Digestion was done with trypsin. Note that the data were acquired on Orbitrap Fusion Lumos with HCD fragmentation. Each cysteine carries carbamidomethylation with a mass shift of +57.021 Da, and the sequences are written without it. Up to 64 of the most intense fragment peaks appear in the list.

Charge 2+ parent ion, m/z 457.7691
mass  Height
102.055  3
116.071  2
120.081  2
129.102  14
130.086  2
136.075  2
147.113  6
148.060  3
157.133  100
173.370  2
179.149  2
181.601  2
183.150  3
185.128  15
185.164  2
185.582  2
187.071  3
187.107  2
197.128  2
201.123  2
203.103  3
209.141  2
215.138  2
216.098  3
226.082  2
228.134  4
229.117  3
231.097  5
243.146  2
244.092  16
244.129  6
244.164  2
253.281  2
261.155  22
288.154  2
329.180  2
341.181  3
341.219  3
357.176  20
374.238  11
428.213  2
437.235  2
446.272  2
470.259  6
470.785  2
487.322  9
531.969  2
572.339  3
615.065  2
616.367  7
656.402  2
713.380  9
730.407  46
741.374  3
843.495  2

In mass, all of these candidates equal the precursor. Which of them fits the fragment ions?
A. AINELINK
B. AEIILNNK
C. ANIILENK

A
Matched b and y ions by option: 10 for A, 3 for B and 4 for C.

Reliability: 99%
Peak annotations: E immonium (102.06), y1-H2O (129.10), y1-NH3 (130.09), y1 (147.11), a2 (157.13), b2 (185.13), int(NE-CO) (216.10), int(NE-H2O) (226.08), int(IN) (228.13), y2-H2O (243.15), int(NE) (244.09), y2-NH3 (244.13), y4 2+ (244.16), y2 (261.16), int(LIN) (341.22), int(INE) (357.18), y3 (374.24), b4 (428.21), int(INEL) (470.26), y4 (487.32), y5 (616.37), y6-NH3 (713.38), y6 (730.41), y7 (843.50)